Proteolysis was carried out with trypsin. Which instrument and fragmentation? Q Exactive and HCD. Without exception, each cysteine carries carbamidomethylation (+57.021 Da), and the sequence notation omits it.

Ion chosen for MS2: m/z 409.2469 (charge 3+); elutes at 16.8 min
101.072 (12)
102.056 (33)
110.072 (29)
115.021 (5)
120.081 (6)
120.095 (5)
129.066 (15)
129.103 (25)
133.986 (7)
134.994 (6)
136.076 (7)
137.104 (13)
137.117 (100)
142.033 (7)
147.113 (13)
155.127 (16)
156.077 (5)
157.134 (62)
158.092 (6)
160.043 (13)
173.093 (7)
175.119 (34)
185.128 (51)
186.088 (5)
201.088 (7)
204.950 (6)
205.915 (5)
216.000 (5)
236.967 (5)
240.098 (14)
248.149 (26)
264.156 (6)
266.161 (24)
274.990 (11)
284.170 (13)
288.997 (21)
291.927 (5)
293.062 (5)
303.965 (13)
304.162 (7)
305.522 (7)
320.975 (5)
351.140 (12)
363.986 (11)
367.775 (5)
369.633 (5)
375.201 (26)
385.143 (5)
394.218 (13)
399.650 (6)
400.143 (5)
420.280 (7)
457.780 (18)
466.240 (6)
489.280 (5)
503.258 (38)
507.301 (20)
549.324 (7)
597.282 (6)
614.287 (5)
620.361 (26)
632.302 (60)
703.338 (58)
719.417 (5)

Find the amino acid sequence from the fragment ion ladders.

Charge 3+ and m/z 409.2469 put the neutral mass of the precursor at 1224.719 Da.

y ions: C-terminus first, starting mass water plus a proton (19.018):
y1 155.127: +136.109 = K(+8.01)
y2 284.170: +129.043 = E
y3 420.280: +136.110 = K(+8.01)
y4 549.324: +129.044 = E
y5 620.361: +71.037 = A
Intact peptide (MH+) less the final y ion: 605.37 = a gap, not read here

We read the b series from the N-terminus, starting from a proton (1.007):
b? 394.218: +393.211 = a gap, not read here
b? 507.301: +113.083 = L/I

Given the precursor mass, the b ion at 507.301 and the y ion at 620.361 break bonds that are 99.07 apart: V

So far the sequence reads [393.211]LVAEK(+8.01)EK(+8.01), with masses in place of the unread parts. L is written for L/I.

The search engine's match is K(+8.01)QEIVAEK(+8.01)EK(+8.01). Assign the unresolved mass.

- K(+8.01)QE: calculated 393.210, observed 393.211
The whole peptide comes to 1224.714 Da, against 1224.719 measured.

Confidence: 0.99
Assigned peaks: 101.072 is imm(Q); 102.056 is imm(E); 137.117 is y1-H2O; 155.127 is y1; 248.149 is b2-NH3; 266.161 is y2-H2O; 284.170 is y2; 394.218 is b3; 420.280 is y3; 507.301 is b4; 549.324 is y4; 620.361 is y5